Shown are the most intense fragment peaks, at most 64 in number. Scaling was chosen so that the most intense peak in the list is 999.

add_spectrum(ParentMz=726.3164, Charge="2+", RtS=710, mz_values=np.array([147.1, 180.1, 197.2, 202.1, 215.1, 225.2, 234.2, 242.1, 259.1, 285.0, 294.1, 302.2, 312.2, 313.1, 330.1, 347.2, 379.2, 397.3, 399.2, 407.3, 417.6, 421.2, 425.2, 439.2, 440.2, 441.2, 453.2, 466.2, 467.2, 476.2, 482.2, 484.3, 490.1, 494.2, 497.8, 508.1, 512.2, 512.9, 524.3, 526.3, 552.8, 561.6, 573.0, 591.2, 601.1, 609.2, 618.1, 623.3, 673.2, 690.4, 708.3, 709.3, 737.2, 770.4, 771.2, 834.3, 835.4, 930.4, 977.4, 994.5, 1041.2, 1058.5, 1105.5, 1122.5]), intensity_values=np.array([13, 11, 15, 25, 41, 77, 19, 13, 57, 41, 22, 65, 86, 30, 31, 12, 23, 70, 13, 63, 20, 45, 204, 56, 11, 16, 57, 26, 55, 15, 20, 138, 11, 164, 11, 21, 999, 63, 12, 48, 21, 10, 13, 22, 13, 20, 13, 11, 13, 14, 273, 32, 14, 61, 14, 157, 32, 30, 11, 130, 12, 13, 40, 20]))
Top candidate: SNGAQC[+57.0215]PNEM[+15.9949]LSK
Chance of being right: 0.99
Modifications: carbamidomethylation on C6 and oxidation on M10
Monoisotopic mass: 1450.6181 Da
Precursor error: +0.1 ppm
Matched intensity: 21%
Backbone bonds with an ion: 5 of 12
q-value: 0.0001
Species: Homo sapiens
Observed mass: 1450.618 Da
Annotated peaks: b2 = 202.1; b3 = 259.1; a4 = 302.2; b4-H2O = 312.2; y7²⁺ = 417.6; y4 = 494.2; y7 = 834.3; y7 isotope = 835.4; a9 = 930.4; y8 = 994.5

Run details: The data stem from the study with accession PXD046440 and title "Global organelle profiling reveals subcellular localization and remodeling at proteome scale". Species in the dataset: Homo sapiens and Human coronavirus OC43. The peptides come from proteins digested with trypsin. Instrument: Orbitrap Fusion Lumos, HCD. Fragment masses are of low resolution, good to about 0.5 m/z.